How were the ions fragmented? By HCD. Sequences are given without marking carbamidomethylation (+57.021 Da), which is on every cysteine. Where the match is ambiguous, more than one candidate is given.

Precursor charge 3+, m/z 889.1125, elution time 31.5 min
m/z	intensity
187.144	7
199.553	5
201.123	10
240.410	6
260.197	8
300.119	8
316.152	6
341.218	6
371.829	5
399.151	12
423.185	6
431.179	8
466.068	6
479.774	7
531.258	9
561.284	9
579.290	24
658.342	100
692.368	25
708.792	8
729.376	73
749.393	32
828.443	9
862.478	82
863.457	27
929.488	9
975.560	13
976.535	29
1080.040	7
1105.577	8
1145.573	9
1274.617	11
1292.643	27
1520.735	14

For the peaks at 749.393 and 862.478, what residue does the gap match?
A difference of 113.085 is observed; it matches leucine or isoleucine (L/I), residue mass 113.084.

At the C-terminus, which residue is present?
Lysine, symbol K.

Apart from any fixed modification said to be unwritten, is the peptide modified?
Yes, list deamidation on N23.

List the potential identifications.
HNVEVLGILSDDVETDTVAPGEN[Deamidated]LK
Probability correct: 0.99
Also possible: none

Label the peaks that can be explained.
- internal LS, 201.123
- y2, 260.197
- internal LSD, 316.152
- internal PGEN[Deamidated], 399.151
- internal LSDD, 431.179
- b9-NH3++, 479.774
- y5, 561.284
- b5, 579.290
- y6, 658.342
- b6, 692.368
- y7, 729.376
- b7, 749.393
- y8, 828.443
- b8, 862.478
- y9, 929.488
- b9, 975.560
- y11, 1145.573
- y12, 1274.617
- b12, 1292.643
- b14, 1520.735

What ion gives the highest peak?
You are looking at y6 at m/z 658.342, which corresponds to the last 6 residues (PGENLK), charge 1+.

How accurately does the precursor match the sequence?
The error is +1.0 ppm relative to the theoretical m/z of 889.1116.